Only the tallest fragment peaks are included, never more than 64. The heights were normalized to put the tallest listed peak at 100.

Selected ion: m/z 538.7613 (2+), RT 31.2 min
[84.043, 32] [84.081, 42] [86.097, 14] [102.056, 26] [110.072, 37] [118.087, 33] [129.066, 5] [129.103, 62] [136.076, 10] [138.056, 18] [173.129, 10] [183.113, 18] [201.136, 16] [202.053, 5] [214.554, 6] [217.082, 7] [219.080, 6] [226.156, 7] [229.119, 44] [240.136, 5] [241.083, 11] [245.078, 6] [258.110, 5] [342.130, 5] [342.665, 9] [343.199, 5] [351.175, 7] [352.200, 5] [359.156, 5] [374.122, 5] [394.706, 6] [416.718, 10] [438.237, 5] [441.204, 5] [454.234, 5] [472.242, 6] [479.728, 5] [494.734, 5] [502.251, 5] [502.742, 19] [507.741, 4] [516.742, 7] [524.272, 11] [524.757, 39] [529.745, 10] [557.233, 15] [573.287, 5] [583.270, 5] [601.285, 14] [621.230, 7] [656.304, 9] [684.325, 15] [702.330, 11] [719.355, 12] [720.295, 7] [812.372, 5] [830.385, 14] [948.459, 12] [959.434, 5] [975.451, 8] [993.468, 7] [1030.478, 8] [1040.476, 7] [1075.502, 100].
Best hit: KVDEETQEV 99%
PTMs: none | Formula: C44H73N11O20 | Monoisotopic mass: 1075.5033 Da | Mass error: +4.4 ppm | Protein: 45 kDa calcium-binding protein (SDF4, Q9BRK5) | Residues: 188-196 | Residues the ladder does not order: K1-D3
Ions assigned: 84.081 [Imm-K-NH3], 102.056 [Imm-E], 118.087 [y1], 229.119 [y2-H2O], 342.665 [b6-H2O 2+], 343.199 [b3], 359.156 [int(ETQ)], 374.122 [int(DEE)], 454.234 [b4-H2O], 472.242 [b4], 573.287 [a5], 583.270 [b5-H2O], 601.285 [b5], 684.325 [b6-H2O], 702.330 [b6], 830.385 [b7], 959.434 [b8]

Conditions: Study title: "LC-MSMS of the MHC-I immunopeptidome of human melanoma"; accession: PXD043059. Material from Homo sapiens was analysed. The sample: extract: MHC class I immunoprecipitated peptides. These peptides were analyzed without prior protease digestion. Acquisition instrument: orbitrap.